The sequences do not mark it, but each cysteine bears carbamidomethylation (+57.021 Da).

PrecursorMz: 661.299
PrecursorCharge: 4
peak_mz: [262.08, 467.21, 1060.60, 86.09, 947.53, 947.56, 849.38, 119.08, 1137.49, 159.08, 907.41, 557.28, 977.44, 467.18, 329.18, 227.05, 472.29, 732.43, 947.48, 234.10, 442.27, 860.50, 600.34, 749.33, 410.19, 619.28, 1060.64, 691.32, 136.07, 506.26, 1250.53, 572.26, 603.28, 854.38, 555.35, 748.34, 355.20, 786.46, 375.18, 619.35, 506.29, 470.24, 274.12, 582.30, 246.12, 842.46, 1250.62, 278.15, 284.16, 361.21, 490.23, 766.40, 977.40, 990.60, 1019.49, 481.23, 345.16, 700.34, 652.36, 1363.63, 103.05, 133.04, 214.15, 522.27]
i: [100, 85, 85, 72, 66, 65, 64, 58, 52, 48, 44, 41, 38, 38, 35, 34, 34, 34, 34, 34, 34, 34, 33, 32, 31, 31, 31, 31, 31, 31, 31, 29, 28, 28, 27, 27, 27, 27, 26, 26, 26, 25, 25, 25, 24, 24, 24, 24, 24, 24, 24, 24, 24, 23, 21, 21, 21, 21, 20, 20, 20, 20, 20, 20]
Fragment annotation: 361.21 [y2], 619.28 [y4], 748.34 [y5], 849.38 [y6], 977.44 [y7], 1137.49 [y8], 1250.53 [y9], 1363.63 [y10], 410.19 [b4], 467.21 [b5], 749.33 [b8], 375.18 [b8^2], 907.41 [b10], 274.12 [b6-NH3^2], 133.04 [imm(C(cam))]
Candidate: HGSQGPGQGTWWLLCQTEEEWR (fairly high)
Chemical formula: C116H164N34O36S
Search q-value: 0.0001
Protein match: Chromatin remodeling regulator CECR2 (CECR2, Q9BXF3)
Measured neutral mass: 2641.167 Da
Order taken from the database: H1-Q4, P6-Q8, G9-T10, W21-R22

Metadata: The sample was taken from Homo sapiens. Sample details: material: induced pluripotent stem cells; strain: 32R1-P32. Protein digestion was performed with trypsin. Spectra were acquired on TripleTOF 5600.